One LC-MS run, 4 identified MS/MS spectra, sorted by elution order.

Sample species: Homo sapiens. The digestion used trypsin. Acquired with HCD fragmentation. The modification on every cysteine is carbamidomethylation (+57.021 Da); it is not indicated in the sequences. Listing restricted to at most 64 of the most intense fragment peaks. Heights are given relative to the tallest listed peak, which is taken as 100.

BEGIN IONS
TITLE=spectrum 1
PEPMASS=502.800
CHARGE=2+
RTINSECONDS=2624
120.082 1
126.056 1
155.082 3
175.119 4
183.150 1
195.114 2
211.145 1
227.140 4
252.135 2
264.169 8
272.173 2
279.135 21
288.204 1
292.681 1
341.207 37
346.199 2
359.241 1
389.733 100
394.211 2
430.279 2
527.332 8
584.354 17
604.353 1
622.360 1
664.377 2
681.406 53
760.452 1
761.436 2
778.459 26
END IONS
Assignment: [Acetyl]-ALPPGPAALR 99%
Intensity explained: 90%; Taxon: Homo sapiens; Residues whose order the peaks leave open: A1-L2
Annotation:
int. PG: 155.082
y1: 175.119
int. LP-CO: 183.150
int. PP: 195.114
int. LP: 211.145
b2: 227.140
int. PPG: 252.135
y5²⁺: 264.169
y2: 288.204
y6²⁺: 292.681
y7²⁺: 341.207
y3: 359.241
y8²⁺: 389.733
int. PGPAA: 394.211
y4: 430.279
y5: 527.332
y6: 584.354
y7-NH3: 664.377
y7: 681.406
y8-NH3: 761.436
y8: 778.459

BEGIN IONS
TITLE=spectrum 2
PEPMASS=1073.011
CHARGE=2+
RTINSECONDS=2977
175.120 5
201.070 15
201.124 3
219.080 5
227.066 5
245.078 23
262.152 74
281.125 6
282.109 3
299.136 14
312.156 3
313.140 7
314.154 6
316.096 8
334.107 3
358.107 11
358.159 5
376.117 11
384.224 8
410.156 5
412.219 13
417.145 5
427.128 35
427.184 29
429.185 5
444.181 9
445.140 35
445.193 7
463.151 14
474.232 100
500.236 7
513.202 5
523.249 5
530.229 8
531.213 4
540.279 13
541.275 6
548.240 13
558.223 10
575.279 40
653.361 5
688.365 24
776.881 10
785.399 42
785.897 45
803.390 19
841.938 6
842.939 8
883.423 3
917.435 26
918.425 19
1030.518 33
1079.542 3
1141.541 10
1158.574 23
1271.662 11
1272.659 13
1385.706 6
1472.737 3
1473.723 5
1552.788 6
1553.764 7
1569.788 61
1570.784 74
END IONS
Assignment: EN[Deamidated]MSLPSNLQLNDLTPDSR 99%
Intensity explained: 78%; Taxon: Homo sapiens; Residues whose order the peaks leave open: E1-N2, P16-D17
Annotation:
y1: 175.120
int. MS-H2O: 201.070
int. SL: 201.124
int. MS: 219.080
b2-H2O: 227.066
b2: 245.078
y2: 262.152
int. PSN-H2O: 281.125
int. PSN: 299.136
int. N[Deamidated]MS-H2O: 316.096
int. N[Deamidated]MS: 334.107
b3-H2O: 358.107
b3: 376.117
int. LPSN: 412.219
b4-H2O: 445.140
b4: 463.151
y4: 474.232
int. PSNLQ: 540.279
b5-H2O: 558.223
y5: 575.279
int. PSNLQL: 653.361
y6: 688.365
y14-NH3²⁺: 776.881
y14²⁺: 785.399
y14²⁺ iso1: 785.897
y7: 803.390
y15²⁺: 841.938
y8: 917.435
y9: 1030.518
y10-NH3: 1141.541
y10: 1158.574
y11: 1271.662
y11 iso1: 1272.659
y12: 1385.706
y13: 1472.737
y14: 1569.788
y14 iso1: 1570.784

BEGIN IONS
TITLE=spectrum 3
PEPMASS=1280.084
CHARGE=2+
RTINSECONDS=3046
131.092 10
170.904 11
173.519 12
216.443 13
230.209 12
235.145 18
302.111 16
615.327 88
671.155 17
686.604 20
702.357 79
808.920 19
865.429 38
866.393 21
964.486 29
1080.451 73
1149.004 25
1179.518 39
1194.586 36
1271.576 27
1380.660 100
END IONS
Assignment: YVWDYTDHVWTEVYSPSQQR 90%
Intensity explained: 81%; Taxon: Homo sapiens; Residues whose order the peaks leave open: Y1-V2, W3-T6, D7-H8, T11-E12, P16-R20
Annotation:
a2: 235.145
y5: 615.327
y6: 702.357
y7: 865.429
y14²⁺: 866.393
y8: 964.486
b8: 1080.451
y18²⁺: 1149.004
b9: 1179.518
y10: 1194.586
precursor-NH3²⁺: 1271.576
y11: 1380.660

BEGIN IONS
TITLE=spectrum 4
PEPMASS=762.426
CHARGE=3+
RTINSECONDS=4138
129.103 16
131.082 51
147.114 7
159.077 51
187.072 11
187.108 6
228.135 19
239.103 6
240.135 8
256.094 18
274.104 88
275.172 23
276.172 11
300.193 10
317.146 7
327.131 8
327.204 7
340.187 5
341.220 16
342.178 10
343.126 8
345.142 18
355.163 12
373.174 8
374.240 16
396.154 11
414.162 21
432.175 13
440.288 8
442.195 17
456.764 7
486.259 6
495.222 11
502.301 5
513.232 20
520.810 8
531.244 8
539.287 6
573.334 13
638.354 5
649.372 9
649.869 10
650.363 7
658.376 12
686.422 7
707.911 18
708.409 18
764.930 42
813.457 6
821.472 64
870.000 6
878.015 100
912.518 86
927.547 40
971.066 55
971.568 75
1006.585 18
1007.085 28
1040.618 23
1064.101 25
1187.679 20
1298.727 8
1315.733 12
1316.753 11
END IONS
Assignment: SAN[Deamidated]ASVILNVQFKPEIAQVGAK 99%
Intensity explained: 92%; Taxon: Homo sapiens; Residues whose order the peaks leave open: S1-A2, P14-E15, G20-A21
Annotation:
y1-H2O: 129.103
a2: 131.082
y1: 147.114
b2: 159.077
int. AN[Deamidated]: 187.072
int. SV: 187.108
int. LN: 228.135
b3-H2O: 256.094
b3: 274.104
y3: 275.172
int. FK: 276.172
int. SVI: 300.193
a4: 317.146
b4-H2O: 327.131
int. LNV: 327.204
int. PEI: 340.187
int. ILN: 341.220
int. NVQ: 342.178
b4: 345.142
int. N[Deamidated]ASV: 373.174
y4: 374.240
b5-H2O: 414.162
b5: 432.175
int. VILN: 440.288
y9²⁺: 456.764
y5: 502.301
b6-H2O: 513.232
y10²⁺: 520.810
b6: 531.244
int. PEIAQ: 539.287
y6: 573.334
int. PEIAQV: 638.354
y12-H2O²⁺: 649.372
y12-H2O²⁺ iso1: 649.869
y12²⁺: 658.376
y7: 686.422
y13²⁺: 707.911
y13²⁺ iso1: 708.409
y14²⁺: 764.930
y15²⁺: 821.472
y16²⁺: 878.015
y9: 912.518
y17²⁺: 927.547
y18²⁺: 971.066
y18²⁺ iso1: 971.568
y19²⁺: 1006.585
y19²⁺ iso1: 1007.085
y10: 1040.618
y20²⁺: 1064.101
y11: 1187.679
y12-NH3: 1298.727
y12: 1315.733